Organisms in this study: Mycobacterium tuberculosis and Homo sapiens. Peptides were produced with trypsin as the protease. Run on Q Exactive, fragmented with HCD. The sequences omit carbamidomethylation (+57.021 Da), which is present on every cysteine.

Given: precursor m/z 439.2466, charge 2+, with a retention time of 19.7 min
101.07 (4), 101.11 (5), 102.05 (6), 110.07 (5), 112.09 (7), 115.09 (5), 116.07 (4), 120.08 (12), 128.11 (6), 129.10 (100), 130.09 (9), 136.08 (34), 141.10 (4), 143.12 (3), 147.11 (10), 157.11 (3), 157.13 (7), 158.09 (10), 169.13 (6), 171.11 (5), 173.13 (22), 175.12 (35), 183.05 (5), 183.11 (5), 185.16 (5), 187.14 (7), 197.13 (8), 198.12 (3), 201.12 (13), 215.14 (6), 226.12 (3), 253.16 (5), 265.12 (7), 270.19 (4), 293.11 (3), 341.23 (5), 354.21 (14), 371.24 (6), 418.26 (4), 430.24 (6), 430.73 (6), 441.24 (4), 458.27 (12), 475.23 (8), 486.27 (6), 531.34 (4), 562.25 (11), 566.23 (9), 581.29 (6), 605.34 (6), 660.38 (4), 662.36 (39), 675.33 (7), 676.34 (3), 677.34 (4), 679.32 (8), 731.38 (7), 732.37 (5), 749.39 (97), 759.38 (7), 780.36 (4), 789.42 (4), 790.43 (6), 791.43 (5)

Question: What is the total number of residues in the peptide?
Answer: Residues: 8.

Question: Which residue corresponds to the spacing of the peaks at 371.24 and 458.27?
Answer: The spacing comes out at 87.03. That corresponds to serine (S), residue mass 87.03.

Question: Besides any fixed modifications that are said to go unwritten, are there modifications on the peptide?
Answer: No modifications to list.

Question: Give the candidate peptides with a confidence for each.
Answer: KSGFSPVR, probability 99%

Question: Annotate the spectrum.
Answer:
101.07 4 unassigned
101.11 5 a1
102.05 6 unassigned
110.07 5 unassigned
112.09 7 immonium R-NH3
115.09 5 unassigned
116.07 4 unassigned
120.08 12 immonium F
128.11 6 unassigned
129.10 100 unassigned
130.09 9 unassigned
136.08 34 unassigned
141.10 4 unassigned
143.12 3 unassigned
147.11 10 unassigned
157.11 3 y1-H2O
157.13 7 unassigned
158.09 10 y1-NH3
169.13 6 unassigned
171.11 5 unassigned
173.13 22 unassigned
175.12 35 y1
183.05 5 unassigned
183.11 5 unassigned
185.16 5 unassigned
187.14 7 unassigned
197.13 8 unassigned
198.12 3 b2-H2O
201.12 13 unassigned
215.14 6 unassigned
226.12 3 unassigned
253.16 5 unassigned
265.12 7 unassigned
270.19 4 unassigned
293.11 3 unassigned
341.23 5 unassigned
354.21 14 y3-NH3
371.24 6 y3
418.26 4 unassigned
430.24 6 precursor-H2O²⁺
430.73 6 precursor-NH3²⁺
441.24 4 y4-NH3
458.27 12 y4
475.23 8 unassigned
486.27 6 unassigned
531.34 4 unassigned
562.25 11 unassigned
566.23 9 unassigned
581.29 6 unassigned
605.34 6 y5
660.38 4 unassigned
662.36 39 y6
675.33 7 unassigned
676.34 3 unassigned
677.34 4 unassigned
679.32 8 unassigned
731.38 7 y7-H2O
732.37 5 y7-NH3
749.39 97 y7
759.38 7 unassigned
780.36 4 unassigned
789.42 4 unassigned
790.43 6 unassigned
791.43 5 unassigned